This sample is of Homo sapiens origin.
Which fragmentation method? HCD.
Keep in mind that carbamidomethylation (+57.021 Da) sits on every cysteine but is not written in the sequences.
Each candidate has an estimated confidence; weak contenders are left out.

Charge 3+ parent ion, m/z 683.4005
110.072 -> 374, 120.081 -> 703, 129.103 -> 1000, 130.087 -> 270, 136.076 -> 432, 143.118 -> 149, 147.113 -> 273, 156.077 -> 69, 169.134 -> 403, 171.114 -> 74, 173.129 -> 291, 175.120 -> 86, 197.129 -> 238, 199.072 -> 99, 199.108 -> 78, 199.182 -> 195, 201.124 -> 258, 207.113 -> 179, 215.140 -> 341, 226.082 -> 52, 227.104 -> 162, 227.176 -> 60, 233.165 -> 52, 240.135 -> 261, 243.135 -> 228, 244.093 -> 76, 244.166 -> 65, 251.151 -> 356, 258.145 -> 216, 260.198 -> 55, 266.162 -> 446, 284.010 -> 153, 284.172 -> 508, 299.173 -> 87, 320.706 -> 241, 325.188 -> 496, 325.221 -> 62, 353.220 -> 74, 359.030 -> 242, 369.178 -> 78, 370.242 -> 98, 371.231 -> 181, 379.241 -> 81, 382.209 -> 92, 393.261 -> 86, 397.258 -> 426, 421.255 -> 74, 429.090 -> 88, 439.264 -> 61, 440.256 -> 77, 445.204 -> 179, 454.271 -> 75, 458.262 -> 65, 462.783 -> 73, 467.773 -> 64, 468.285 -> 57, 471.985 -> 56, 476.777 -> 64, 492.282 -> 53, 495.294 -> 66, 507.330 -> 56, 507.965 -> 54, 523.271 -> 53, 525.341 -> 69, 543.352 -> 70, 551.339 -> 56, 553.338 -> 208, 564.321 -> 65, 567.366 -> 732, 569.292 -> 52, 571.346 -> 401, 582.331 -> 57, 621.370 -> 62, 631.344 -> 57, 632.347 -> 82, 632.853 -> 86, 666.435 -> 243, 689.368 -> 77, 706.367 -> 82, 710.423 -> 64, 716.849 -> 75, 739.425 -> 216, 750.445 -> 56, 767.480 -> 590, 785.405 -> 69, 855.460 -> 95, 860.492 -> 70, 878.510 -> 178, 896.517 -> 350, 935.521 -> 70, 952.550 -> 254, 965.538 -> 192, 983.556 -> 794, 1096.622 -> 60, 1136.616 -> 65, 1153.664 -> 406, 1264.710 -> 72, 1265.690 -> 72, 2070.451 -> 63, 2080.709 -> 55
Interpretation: (carb)-KAKSLPVQGLSETVGILHK
Assignment confidence: good
Competing matches: -
Calculated monoisotopic mass: 2047.1790 Da
Bonds covered: 11 of 18
Protein: GRAM domain-containing protein 2B (GRAMD2B, Q96HH9)
Residues: 316-334
Taxon: Homo sapiens
Order not shown by the fragments: K1-L5, P6-V7, E12-T13, G15-I16
Fragment annotation:
imm. H	110.072
y1-H2O	129.103
y1-NH3	130.087
internal GL-CO	143.118
y1	147.113
internal PV-CO	169.134
internal GL	171.114
internal SL-CO	173.129
internal PV	197.129
internal IL-CO	199.182
internal SL	201.124
internal IL	227.176
internal GLS-H2O	240.135
internal LH	251.151
internal GLS	258.145
y2-H2O	266.162
y2	284.172
internal QGL	299.173
internal PVQ	325.188
internal TVGI	371.231
internal PVQG	382.209
y3	397.258
internal GILH	421.255
b8-H2O^2	439.264
b4-H2O	440.256
b9-H2O^2	467.773
b9^2	476.777
y9^2	492.282
internal PVQGL	495.294
y5	567.366
b12-NH3^2	632.853
y6	666.435
y14^2	739.425
b7-NH3	750.445
b7	767.480
b8-NH3	878.510
y8	896.517
b9-NH3	935.521
b9	952.550
y9-H2O	965.538
y9	983.556
y11	1153.664
b12-NH3	1264.710